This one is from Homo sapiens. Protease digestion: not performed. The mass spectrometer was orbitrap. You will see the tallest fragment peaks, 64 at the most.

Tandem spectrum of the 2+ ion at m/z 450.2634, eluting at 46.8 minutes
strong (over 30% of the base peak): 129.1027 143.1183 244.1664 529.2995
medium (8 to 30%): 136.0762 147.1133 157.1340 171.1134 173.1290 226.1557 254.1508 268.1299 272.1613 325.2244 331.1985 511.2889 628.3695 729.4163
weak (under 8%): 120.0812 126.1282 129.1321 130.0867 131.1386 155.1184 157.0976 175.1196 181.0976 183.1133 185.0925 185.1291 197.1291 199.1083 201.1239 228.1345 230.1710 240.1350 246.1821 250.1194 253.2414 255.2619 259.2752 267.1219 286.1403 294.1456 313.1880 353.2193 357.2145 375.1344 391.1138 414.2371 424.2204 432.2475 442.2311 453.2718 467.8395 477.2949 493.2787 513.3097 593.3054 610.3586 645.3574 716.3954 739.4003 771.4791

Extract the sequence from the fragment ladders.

The neutral mass of the precursor (m/z 450.2634, 2+) is 898.512 Da.

y series, read from the C-terminus, starting from water plus a proton (19.018):
y1 147.1133: +128.0955 = K
y2 244.1664: +97.0531 = P
y3 331.1985: +87.0321 = S
y4 432.2475: +101.0490 = T
y5 529.2995: +97.0520 = P
y6 628.3695: +99.0700 = V
y7 729.4163: +101.0468 = T
Interval from the last y ion to the full peptide (MH+): 170.10 = a gap that may be A + V, or G + L/I (this step gives no order)

Here is the b series, read from the N-terminus and starting from a proton (1.007):
b2 171.1134: +170.1061 = a gap that may be A + V, or G + L/I (this step gives no order)
b3 272.1613: +101.0479 = T

Sequence with mass gaps: [170.1061 Da]TVPTSPK.

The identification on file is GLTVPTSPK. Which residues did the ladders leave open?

Gap 170.1061 -> GL (170.106)
Whole peptide: calculated 898.512 Da, measured 898.512.

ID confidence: near certain, 99%
Ion assignments: {"y1-18": 129.1027, "y1-17": 130.0867, "a2": 143.1183, "y1": 147.1133, "SP-28 internal": 157.0976, "b2": 171.1134, "TV-28 internal": 173.1290, "PT-18 internal": 181.0976, "TV-18 internal": 183.1133, "SP internal": 185.0925, "VP internal": 197.1291, "PT internal": 199.1083, "TV internal": 201.1239, "y2-18": 226.1557, "y2": 244.1664, "b3-18": 254.1508, "PTS-18 internal": 268.1299, "b3": 272.1613, "PTS internal": 286.1403, "y3-18": 313.1880, "y3": 331.1985, "b4-18": 353.2193, "y4-18": 414.2371, "y4": 432.2475, "y5-18": 511.2889, "y5": 529.2995, "y6-18": 610.3586, "y6": 628.3695, "y7": 729.4163}